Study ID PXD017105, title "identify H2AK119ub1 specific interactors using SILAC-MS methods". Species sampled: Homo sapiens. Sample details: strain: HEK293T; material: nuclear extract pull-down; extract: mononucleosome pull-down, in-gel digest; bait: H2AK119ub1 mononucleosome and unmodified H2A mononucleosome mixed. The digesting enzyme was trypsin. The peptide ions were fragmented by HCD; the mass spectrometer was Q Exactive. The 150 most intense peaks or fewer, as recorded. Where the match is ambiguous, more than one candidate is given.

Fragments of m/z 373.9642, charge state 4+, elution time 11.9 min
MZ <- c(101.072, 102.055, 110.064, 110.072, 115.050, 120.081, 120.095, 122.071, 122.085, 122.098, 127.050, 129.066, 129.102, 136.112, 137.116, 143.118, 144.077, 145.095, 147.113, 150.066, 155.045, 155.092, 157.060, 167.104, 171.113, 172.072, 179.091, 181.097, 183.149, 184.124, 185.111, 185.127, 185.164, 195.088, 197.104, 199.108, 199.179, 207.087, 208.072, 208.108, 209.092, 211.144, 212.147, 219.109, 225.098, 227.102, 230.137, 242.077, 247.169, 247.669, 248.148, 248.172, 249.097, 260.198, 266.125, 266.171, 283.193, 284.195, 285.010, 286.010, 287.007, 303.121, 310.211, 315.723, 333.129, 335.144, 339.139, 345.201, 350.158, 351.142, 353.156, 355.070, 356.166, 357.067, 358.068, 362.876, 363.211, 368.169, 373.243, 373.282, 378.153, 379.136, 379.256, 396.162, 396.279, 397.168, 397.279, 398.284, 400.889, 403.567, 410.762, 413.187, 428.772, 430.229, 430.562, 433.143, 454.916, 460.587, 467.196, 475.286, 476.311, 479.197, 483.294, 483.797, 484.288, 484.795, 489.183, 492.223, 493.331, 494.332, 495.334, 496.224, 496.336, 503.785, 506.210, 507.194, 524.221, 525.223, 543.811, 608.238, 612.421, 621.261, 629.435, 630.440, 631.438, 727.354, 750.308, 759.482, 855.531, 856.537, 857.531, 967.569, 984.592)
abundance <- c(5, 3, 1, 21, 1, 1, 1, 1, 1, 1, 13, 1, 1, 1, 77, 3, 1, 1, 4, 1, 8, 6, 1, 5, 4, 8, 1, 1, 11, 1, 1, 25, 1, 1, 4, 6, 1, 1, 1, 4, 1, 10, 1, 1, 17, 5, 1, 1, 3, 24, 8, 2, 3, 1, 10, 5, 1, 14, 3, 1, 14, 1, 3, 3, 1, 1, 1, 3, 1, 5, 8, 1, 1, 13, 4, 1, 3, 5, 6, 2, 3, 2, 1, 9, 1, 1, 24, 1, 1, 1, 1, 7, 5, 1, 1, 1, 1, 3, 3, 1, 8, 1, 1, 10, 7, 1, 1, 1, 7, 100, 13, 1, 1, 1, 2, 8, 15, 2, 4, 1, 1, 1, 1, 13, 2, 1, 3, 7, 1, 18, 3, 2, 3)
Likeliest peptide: LGNSHQPEK(+8)PLVR(+10) (99%)
PTMs: a heavy SILAC label on K9 and a heavy SILAC label on R13; Elemental formula: C52[13C]12H107N15[15N]6O19; Monoisotopic mass: 1491.8277 Da; Precursor mass error: +0.0 ppm; Share of listed intensity explained: 58%; From protein: Double-strand break repair protein MRE11 (MRE11, P49959); Stretches of unproven order: S4-H5
Peak assignments:
101.07: Imm-Q
102.06: Imm-E
110.07: Imm-H
143.12: a2
144.08: int(GN-CO)
171.11: b2
172.07: int(GN)
183.15: int(PL-CO)
185.13: y1
197.10: int(SH-CO)
199.11: int(PE-CO)
207.09: int(SH-H2O)
209.09: int(PE-H2O)
211.14: int(PL)
212.15: int(PL) iso1
225.10: int(SH)
227.10: int(PE)
247.67: y4^2
248.17: y4^2 iso1
266.13: int(HQ)
284.20: y2
310.21: int(PLV)
315.72: y5^2
335.14: int(SHQ-H2O)
339.14: int(NSH)
345.20: int(PEK(+8)-H2O)
353.16: int(SHQ)
363.21: int(PEK(+8))
396.16: int(GNSH)
397.17: int(GNSH) iso1
397.28: y3
398.28: y3 iso1
403.57: y10^3
428.77: y7^2
460.59: y12^3
467.20: int(NSHQ)
483.80: y8-H2O^2
484.29: y8-NH3^2
484.80: y8-NH3^2 iso1
492.22: b5-NH3
494.33: y4
495.33: y4 iso1
496.34: y4 iso2
630.44: y5
631.44: y5 iso1
759.48: y6
856.54: y7
967.57: y8-NH3
984.59: y8